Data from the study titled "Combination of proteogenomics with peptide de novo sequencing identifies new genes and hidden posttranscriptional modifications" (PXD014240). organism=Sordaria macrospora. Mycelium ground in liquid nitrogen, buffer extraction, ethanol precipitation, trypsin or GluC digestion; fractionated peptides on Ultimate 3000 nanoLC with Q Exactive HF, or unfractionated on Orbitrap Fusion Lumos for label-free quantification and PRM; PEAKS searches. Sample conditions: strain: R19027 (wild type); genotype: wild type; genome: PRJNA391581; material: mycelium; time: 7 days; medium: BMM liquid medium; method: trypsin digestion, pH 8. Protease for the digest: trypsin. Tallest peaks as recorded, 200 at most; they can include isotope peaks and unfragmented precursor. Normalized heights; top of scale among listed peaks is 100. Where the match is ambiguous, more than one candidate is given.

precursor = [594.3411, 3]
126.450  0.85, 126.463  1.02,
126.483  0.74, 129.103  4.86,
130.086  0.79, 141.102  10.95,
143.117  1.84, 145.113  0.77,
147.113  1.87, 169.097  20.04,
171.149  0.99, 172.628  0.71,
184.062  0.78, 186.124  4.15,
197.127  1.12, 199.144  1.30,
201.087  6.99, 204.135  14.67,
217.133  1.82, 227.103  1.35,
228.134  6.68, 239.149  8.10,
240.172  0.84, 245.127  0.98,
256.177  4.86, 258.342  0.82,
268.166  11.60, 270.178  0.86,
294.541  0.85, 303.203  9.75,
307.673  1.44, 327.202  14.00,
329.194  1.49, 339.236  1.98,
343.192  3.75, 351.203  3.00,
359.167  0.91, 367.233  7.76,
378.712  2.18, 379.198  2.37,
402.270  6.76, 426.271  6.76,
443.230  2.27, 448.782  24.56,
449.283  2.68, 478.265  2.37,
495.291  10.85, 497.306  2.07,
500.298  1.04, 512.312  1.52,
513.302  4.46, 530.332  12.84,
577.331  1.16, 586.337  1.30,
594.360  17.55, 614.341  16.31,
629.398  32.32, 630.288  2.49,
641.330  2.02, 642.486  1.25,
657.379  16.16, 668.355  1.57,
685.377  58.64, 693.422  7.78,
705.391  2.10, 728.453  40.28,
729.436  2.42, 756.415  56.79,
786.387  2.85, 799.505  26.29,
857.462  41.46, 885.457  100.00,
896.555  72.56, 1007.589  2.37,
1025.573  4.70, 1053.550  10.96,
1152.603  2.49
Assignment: VRPFGGAAEPAVVQVVGK
Certainty: 99%
Alternatives: none close
Chemical formula: C81H133N23O22; Calculated monoisotopic mass: 1779.9996 Da; Error: +1.1 ppm; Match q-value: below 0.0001; Protein: Exo-1,4-beta-D-glucosaminidase (SMACR_05835, A0A8S8ZJT7)
Explained peaks: 129.103 y1-H2O, 130.086 y1-NH3, 141.102 int(PA-CO), 147.113 y1, 169.097 int(PA), 171.149 int(VV-CO), 186.124 y2-H2O, 199.144 int(VV), 201.087 int(AE), 204.135 y2, 217.133 int(PF-CO), 227.103 int(EP), 228.134 int(VQ), 239.149 b2-NH3, 245.127 int(PF), 256.177 b2, 268.166 int(PAV), 303.203 y3, 307.673 b6++, 327.202 int(VVQ), 343.192 b7++, 367.233 int(PAVV), 378.712 b8++, 402.270 y4, 426.271 int(VVQV), 443.230 b9++, 448.782 y9++, 449.283 y9++ 13C, 495.291 int(PAVVQ), 500.298 b4, 513.302 y10++, 530.332 y5, 594.360 int(PAVVQV), 614.341 b6, 629.398 y6, 657.379 a7, 668.355 b7-NH3, 685.377 b7, 756.415 b8, 799.505 y8, 857.462 a9, 885.457 b9, 896.555 y9, 1007.589 y10-H2O, 1053.550 b11